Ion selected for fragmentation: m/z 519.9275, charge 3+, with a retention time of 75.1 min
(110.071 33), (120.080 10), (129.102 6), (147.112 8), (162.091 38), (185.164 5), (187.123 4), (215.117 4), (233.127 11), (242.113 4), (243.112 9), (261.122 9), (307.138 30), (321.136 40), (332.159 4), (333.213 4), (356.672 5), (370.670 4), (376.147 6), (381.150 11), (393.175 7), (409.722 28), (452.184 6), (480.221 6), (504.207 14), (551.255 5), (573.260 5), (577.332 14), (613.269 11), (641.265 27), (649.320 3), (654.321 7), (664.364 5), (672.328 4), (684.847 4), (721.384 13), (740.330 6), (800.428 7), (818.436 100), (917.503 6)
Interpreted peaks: y1 +K (147.112), y3 +SV (333.213), y5 +PF (577.332), y6 +S (664.364), y7 +G (721.384), y8 +P (818.436), y8^2 (409.722), y9 +V (917.503), y12^2 +DQH (649.320), y13^2 +A (684.847), b2 +[+42.0106]-FA (261.122), b3 +D (376.147), b4 +Q (504.207), b5 +H (641.265), b5^2 (321.136), b6 +V (740.330), b6^2 (370.670), y1-H2O (129.102), y8-H2O (800.428), b2-H2O (243.112), a1 (162.091), a2 (233.127), a5 (613.269), internal PGS (242.113), internal SPF (332.159), internal DQH (381.150), internal ADQH (452.184), internal DQHV (480.221), internal PGSPFS (573.260), imm. H (110.071), imm. F (120.080)
Peptide matches:
* [+42.0106]-FADQHVPGSPFSVK (99%)
Modifications: acetylation on the N-terminus; Formula: C72H104N18O21; Backbone bonds with an ion: 11 of 13; Organism: Homo sapiens

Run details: Material from Homo sapiens was analysed. The digesting enzyme was trypsin. Fragmented by HCD.